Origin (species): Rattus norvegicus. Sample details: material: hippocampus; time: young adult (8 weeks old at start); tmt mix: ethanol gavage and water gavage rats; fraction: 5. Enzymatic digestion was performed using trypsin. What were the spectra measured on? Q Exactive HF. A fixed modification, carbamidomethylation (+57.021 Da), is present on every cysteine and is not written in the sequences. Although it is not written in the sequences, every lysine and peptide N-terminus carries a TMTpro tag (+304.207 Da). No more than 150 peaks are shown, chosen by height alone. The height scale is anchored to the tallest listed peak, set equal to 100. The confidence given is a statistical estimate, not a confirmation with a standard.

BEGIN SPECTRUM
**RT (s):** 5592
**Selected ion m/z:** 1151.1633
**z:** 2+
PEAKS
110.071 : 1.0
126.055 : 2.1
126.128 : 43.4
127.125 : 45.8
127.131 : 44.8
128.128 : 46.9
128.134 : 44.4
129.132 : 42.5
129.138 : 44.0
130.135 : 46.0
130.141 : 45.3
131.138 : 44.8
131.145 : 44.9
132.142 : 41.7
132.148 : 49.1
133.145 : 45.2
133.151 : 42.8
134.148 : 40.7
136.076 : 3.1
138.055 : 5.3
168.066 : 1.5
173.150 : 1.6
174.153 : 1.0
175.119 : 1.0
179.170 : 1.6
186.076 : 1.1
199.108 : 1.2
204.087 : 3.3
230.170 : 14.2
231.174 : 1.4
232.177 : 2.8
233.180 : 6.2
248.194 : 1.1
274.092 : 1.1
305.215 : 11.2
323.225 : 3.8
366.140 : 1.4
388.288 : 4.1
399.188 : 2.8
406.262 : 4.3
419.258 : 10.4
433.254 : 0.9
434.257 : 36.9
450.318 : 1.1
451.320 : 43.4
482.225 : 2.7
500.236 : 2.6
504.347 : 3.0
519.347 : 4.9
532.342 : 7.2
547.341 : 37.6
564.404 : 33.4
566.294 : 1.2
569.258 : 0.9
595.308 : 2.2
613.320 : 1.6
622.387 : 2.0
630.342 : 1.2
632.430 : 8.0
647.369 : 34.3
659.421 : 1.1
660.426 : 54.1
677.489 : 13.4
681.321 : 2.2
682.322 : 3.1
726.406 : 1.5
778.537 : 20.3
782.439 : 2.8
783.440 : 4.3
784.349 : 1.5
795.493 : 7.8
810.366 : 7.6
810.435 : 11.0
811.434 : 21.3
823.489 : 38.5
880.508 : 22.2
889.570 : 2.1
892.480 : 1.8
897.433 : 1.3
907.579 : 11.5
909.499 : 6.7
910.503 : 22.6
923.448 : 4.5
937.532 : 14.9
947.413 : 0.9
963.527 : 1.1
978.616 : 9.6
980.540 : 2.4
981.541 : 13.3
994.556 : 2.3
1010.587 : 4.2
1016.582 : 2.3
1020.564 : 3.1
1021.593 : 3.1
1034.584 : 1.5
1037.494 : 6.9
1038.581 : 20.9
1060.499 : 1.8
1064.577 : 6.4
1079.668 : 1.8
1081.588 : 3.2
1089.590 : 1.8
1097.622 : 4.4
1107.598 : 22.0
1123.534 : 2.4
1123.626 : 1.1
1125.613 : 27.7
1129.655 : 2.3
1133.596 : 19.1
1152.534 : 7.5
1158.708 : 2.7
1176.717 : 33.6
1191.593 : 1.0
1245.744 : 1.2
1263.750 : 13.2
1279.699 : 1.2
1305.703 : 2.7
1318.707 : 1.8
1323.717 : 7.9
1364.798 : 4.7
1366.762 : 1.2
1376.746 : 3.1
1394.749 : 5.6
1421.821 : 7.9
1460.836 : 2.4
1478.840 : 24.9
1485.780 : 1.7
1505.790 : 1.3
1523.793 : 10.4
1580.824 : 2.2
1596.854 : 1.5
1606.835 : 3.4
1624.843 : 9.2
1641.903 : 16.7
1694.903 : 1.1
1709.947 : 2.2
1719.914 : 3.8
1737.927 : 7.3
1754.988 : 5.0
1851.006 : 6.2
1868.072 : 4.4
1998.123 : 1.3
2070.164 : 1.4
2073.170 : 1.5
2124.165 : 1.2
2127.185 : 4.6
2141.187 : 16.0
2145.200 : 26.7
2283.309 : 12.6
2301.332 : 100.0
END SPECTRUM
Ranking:
  ELLYGGTSPTAETILK (confidence 99%)
Molecular formula: C92[13C]14H175N19[15N]4O32
Theoretical neutral mass: 2300.3125 Da
Share of listed intensity explained: 80%
Bond coverage: 15 of 15
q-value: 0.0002
Protein: Double-stranded RNA-binding protein Staufen homolog 1 (Stau1, Q66HP4)
Observed mass: 2300.312 Da
Fragment assignments: tag reporter at 126.128, tag reporter at 127.125, tag reporter at 127.131, tag reporter at 128.128, tag reporter at 128.134, tag reporter at 129.132, tag reporter at 129.138, tag reporter at 130.135, tag reporter at 130.141, tag reporter at 131.138, tag reporter at 131.145, tag reporter at 132.142, tag reporter at 132.148, tag reporter at 133.145, tag reporter at 133.151, tag reporter at 134.148, immonium Y at 136.076, internal PT at 199.108, tag ion at 305.215, internal PTAE at 399.188, a1+ at 406.262, b1+ at 434.257, y1+ at 451.320, internal PTAET at 500.236, a2+ at 519.347, b2+ at 547.341, y2+ at 564.404, internal PTAETI at 613.320, a3+ at 632.430, b3+ at 660.426, y3+ at 677.489, y4+ at 778.537, a4+ at 795.493, b4+ at 823.489, b5+ at 880.508, y5-H2O+ at 889.570, y5+ at 907.579, b6+ at 937.532, y6+ at 978.616, a7+ at 1010.587, b7-H2O+ at 1020.564, b7+ at 1038.581, y7+ at 1079.668, a8+ at 1097.622, b8-H2O+ at 1107.598, b8+ at 1125.613, y8-H2O+ at 1158.708, y8+ at 1176.717, y9-H2O+ at 1245.744, y9+ at 1263.750, b10-H2O+ at 1305.703, b10+ at 1323.717, y10+ at 1364.798, a11+ at 1366.762, b11-H2O+ at 1376.746, b11+ at 1394.749, y11+ at 1421.821, y12-H2O+ at 1460.836, y12+ at 1478.840, b12-H2O+ at 1505.790, b12+ at 1523.793, a13+ at 1596.854, b13-H2O+ at 1606.835, b13+ at 1624.843, y13+ at 1641.903, b14-H2O+ at 1719.914, b14+ at 1737.927, y14+ at 1754.988, b15+ at 1851.006, y15+ at 1868.072, parent+ at 2301.332